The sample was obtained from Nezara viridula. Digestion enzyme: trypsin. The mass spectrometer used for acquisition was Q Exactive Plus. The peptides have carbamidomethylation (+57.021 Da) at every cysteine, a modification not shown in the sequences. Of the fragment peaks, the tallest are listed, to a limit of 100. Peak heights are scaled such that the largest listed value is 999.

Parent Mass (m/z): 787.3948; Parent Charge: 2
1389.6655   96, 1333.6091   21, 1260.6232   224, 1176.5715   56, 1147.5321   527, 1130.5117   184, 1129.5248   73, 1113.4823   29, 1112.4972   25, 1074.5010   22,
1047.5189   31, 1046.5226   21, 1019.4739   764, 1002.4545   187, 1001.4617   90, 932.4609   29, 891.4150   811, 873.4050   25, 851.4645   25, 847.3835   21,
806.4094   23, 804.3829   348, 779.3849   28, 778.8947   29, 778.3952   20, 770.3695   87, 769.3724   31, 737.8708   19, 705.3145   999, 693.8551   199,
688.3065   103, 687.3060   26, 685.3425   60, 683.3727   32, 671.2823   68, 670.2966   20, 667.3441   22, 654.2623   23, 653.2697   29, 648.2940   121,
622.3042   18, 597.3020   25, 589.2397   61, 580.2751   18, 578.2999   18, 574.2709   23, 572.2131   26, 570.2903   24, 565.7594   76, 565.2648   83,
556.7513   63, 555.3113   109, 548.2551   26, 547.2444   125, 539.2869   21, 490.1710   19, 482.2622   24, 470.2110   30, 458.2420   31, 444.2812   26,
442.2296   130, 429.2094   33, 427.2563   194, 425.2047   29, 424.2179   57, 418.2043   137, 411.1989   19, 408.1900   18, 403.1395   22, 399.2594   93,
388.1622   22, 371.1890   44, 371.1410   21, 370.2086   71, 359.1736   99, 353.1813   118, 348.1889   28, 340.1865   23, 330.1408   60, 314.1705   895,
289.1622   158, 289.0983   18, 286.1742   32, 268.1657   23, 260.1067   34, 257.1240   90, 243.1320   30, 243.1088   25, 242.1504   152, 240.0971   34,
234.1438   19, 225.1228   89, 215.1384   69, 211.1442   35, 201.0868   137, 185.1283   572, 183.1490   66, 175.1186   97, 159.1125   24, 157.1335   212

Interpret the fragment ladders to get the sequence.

The precursor appears at m/z 787.3948 with charge 2+; its neutral mass is 1572.775 Da.

y ions in order from the C-terminus, measured from water plus a proton (19.018):
y1 175.1186: +156.1008 = R
y2 289.1622: +114.0436 = N
y3 418.2043: +129.0421 = E
y4 547.2444: +129.0401 = E
y5 648.2940: +101.0496 = T
y6 705.3145: +57.0205 = G
y7 804.3829: +99.0684 = V
y8 891.4150: +87.0321 = S
y9 1019.4739: +128.0589 = Q
y10 1147.5321: +128.0582 = Q
y11 1260.6232: +113.0911 = L/I
y12 1389.6655: +129.0423 = E
The gap from the last y ion to the whole peptide (MH+) is 184.12, which corresponds to a mass that would fit A + L/I

The b-ion series, read from the N-terminus, with a start of 1.007 (one proton):
b2 185.1283: +184.1210 = a mass that would fit A + L/I
b3 314.1705: +129.0422 = E
b4 427.2563: +113.0858 = L/I
b5 555.3113: +128.0550 = Q
b6 683.3727: +128.0614 = Q

Together the steps give {184.1210}ELQQSVGTEENR, with each open stretch written as its mass. L is written for L/I.

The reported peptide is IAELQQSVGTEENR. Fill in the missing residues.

The gap of 184.1210 is IA, calculated 184.121.
Peptide mass: 1572.774 Da (calculated).

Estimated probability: 99%
Ions assigned: y6 = 705.31, b3 = 314.17, y8 = 891.42, y9 = 1019.47, b2 = 185.13, y10 = 1147.53, y7 = 804.38, y11 = 1260.62, a2 = 157.13, b4 = 427.26, y9-NH3 = 1002.45, y10-NH3 = 1130.51, y2 = 289.16, int LQ = 242.15, y3 = 418.20, int AE = 201.09, int AELQ = 442.23, y4 = 547.24, y5 = 648.29, int ELQ-H2O = 353.18, b5 = 555.31, y1 = 175.12, y12 = 1389.67, a4 = 399.26, int QQ = 257.12, y9-H2O = 1001.46, int EL-H2O = 225.12, y10-H2O++ = 565.26, y10-NH3++ = 565.76, y10-H2O = 1129.52, int LQQ = 370.21, int EL-CO = 215.14, int ELQ = 371.19, b6 = 683.37, a3 = 286.17, int EL = 243.13, p-H2O++ 13C = 778.89, y6-H2O = 687.31, y8-H2O = 873.41, b8-H2O = 851.46, y10++ = 574.27, p-H2O++ = 778.40, y11-NH3++ = 622.30